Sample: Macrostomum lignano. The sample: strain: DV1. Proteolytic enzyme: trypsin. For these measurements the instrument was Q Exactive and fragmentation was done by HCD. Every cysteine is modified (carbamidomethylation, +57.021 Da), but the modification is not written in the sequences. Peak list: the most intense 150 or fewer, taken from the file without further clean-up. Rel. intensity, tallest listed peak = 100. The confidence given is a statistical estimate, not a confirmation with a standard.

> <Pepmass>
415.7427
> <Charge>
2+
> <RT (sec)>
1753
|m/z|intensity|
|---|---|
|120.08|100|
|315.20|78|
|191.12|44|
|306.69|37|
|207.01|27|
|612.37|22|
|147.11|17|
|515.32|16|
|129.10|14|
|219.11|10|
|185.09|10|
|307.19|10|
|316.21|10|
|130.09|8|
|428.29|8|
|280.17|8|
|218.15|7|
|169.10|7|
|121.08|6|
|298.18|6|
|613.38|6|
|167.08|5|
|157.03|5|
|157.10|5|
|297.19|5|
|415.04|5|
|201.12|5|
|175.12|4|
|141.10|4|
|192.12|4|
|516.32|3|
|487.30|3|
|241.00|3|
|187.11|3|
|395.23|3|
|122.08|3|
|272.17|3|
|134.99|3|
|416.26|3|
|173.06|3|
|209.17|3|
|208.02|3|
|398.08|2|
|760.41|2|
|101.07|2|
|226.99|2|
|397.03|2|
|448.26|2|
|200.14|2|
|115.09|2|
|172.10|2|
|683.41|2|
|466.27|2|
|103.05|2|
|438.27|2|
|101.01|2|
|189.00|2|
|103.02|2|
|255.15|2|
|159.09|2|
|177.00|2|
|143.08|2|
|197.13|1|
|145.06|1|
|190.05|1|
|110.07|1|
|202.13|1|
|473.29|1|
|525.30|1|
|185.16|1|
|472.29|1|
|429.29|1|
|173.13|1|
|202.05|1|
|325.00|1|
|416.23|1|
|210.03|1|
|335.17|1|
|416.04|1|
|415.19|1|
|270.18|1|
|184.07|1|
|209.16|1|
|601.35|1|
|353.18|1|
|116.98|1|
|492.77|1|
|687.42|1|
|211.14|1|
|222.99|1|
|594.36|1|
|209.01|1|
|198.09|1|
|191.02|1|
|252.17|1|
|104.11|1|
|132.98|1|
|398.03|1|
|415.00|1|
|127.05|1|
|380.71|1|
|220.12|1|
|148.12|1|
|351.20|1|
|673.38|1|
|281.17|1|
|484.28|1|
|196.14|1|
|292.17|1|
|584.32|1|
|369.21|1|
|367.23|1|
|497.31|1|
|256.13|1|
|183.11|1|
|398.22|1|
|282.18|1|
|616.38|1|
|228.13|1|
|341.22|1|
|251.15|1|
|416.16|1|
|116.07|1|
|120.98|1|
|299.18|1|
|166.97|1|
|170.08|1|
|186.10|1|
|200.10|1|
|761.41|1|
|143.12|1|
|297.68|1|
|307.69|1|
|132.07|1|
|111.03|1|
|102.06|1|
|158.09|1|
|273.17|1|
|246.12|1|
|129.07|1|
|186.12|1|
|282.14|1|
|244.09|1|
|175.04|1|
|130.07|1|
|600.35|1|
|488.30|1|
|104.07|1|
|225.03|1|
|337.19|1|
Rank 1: FAPSIPAK
ID confidence: 99%
Calculated mass: 829.4698 Da
Precursor mass error: +1.3 ppm
Share of listed intensity explained: 73%
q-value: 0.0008
Observed mass: 829.471 Da
Order not fixed by the main ion series: none
Fragment assignments: 120.08: imm F, 121.08: imm F iso1, 129.10: y1-18, 130.09: y1-17, 141.10: AP-28 internal, 147.11: y1, 148.12: y1 iso1, 157.10: PS-28 internal, 167.08: PS-18 internal, 169.10: AP internal, 185.09: PS internal, 186.10: PS internal iso1, 191.12: a2, 192.12: a2 iso1, 200.14: y2-18, 201.12: y2-17, 202.13: y2-17 iso1, 211.14: IP internal, 218.15: y2, 219.11: b2, 220.12: b2 iso1, 256.13: APS internal, 282.18: IPA internal, 297.19: y3-18, 297.68: y6-18^2, 298.18: y3-17, 299.18: y3-17 iso1, 306.69: y6^2, 307.19: y6^2 iso1, 307.69: y6^2 iso2, 315.20: y3, 316.21: y3 iso1, 369.21: APSI internal, 395.23: PSIP internal, 428.29: y4, 429.29: y4 iso1, 466.27: PSIPA internal, 497.31: y5-18, 515.32: y5, 516.32: y5 iso1, 594.36: y6-18, 612.37: y6, 613.38: y6 iso1, 683.41: y7